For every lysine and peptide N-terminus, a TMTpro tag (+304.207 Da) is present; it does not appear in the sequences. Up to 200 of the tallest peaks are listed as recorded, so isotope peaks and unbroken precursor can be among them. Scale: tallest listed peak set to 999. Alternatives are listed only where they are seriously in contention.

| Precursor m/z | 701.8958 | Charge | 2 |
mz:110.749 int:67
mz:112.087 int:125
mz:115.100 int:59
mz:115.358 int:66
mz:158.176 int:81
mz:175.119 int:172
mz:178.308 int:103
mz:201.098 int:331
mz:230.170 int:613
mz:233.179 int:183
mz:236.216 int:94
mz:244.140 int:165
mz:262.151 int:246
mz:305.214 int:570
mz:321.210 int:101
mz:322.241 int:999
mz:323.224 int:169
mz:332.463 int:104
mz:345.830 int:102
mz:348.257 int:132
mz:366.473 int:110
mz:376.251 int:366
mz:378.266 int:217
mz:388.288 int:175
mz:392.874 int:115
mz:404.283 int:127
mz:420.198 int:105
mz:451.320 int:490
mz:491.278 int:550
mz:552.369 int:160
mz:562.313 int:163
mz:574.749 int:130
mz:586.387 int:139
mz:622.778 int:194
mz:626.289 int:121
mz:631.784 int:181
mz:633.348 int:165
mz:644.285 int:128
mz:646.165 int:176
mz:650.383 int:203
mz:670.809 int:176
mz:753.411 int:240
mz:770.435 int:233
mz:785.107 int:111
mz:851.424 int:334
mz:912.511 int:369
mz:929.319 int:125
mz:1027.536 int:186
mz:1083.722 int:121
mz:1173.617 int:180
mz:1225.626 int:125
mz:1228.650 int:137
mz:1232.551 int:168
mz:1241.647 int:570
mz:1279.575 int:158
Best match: ADAAW[Dioxidation]TK
Estimated probability: 0.90
Close rivals: n/a
PTMs: dioxidation on W5; Elemental formula: C50[13C]14H101N11[15N]4O19; Error: +1.5 ppm; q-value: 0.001; Taxon: Mus musculus
Identified fragments: 305.214 is cleaved tag | 348.257 is a1 | 376.251 is b1 | 451.320 is y1 | 491.278 is b2 | 552.369 is y2 | 562.313 is b3 | 633.348 is b4 | 753.411 is y3-17 | 770.435 is y3 | 851.424 is b5 | 912.511 is y5 | 1027.536 is y6

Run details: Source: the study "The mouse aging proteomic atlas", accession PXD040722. Sample origin: Mus musculus. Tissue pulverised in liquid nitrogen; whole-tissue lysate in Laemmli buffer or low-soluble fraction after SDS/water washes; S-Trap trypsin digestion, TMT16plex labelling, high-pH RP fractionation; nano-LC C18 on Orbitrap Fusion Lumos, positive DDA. Conditions of this sample: strain: C57BL/6J; genotype: wild type; mixed in run: ages 6, 15, 24 and 30 months. The peptides result from digestion with trypsin. For these measurements the instrument was Orbitrap Fusion Lumos.